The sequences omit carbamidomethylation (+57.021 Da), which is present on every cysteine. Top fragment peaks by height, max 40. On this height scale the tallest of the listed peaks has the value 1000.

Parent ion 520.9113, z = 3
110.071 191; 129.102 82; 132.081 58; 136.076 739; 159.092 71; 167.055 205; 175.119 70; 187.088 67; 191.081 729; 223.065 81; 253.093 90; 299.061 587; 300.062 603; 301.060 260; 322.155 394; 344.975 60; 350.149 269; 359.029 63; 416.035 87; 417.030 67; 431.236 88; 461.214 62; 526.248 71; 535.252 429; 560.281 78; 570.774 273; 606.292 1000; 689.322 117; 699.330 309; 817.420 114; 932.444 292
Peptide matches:
- YWAAHDKEEAANR: high
Modifications: none; Theoretical neutral mass: 1559.7117 Da; Backbone bonds with an ion: 10 of 12; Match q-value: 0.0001; Source protein: Contactin-1 (CNTN1, Q12860); Residues: 844-856; Protein's organism: Homo sapiens; Order not shown by the fragments: A10-N12
What each peak is: 110.071: Imm-H | 136.076: Imm-Y | 159.092: Imm-W | 175.119: y1 | 253.093: HD internal | 322.155: a2 | 350.149: b2 | 431.236: y4 | 526.248: y9-H2O++ | 535.252: y9++ | 560.281: y5 | 570.774: y10++ | 606.292: y11++ | 689.322: y6 | 699.330: y12++ | 817.420: y7 | 932.444: y8

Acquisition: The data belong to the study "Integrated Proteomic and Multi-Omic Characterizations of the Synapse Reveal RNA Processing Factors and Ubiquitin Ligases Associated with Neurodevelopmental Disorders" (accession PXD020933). The study covers Homo sapiens and Mus musculus. The enzyme used for digestion was trypsin. Fragmentation was carried out by HCD, with Q Exactive as the instrument.